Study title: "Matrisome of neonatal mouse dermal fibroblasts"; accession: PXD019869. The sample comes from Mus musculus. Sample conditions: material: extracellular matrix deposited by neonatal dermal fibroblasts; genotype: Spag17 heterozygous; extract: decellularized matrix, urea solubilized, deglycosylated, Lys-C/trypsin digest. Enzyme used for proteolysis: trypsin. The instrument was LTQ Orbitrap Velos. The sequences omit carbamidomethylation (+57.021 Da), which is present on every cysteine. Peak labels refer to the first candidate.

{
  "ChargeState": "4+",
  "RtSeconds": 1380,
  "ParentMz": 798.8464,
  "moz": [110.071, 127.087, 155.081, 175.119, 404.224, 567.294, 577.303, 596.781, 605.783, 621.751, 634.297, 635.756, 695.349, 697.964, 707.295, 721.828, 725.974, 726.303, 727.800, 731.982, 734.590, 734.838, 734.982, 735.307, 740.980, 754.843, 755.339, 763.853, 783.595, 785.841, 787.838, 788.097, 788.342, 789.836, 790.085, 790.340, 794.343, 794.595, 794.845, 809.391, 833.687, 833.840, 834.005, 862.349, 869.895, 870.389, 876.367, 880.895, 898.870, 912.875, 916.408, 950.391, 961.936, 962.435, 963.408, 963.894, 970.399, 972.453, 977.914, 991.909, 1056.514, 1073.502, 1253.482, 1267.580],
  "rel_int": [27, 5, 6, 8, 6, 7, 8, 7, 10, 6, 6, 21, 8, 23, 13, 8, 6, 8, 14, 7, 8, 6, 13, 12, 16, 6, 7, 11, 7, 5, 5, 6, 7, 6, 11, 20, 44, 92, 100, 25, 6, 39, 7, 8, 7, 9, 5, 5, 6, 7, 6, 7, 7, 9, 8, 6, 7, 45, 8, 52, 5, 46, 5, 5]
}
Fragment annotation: 794.845 = precursor-NH3^4 isotope, 794.595 = precursor-NH3^4, 991.909 = b19^2, 1073.502 = y8, 972.453 = y7, 794.343 = precursor-H2O^4, 833.840 = b15^2, 110.071 = imm H, 809.391 = y6, 635.756 = b11^2, 740.980 = b21^3, 727.800 = b13^2, 707.295 = b20^3, 763.853 = y13^2, 605.783 = y9^2, 962.435 = y17^2 isotope, 862.349 = b16^2, 175.119 = y1, 695.349 = y5, 596.781 = y9-H2O^2, 912.875 = b17^2, 567.294 = y4, 869.895 = y15^2, 755.339 = y13-NH3^2, 961.936 = y17^2, 404.224 = y3, 155.081 = internal PG, 754.843 = y13-H2O^2, 634.297 = y10^2, 1253.482 = b11-NH3, 1267.580 = y10, 127.087 = internal PG-CO
Proposed peptide: CDN[-17.0265]CRRPGAAEPSPDGTTGHTYNQYTQR 70%
Observed mass: 3191.356 Da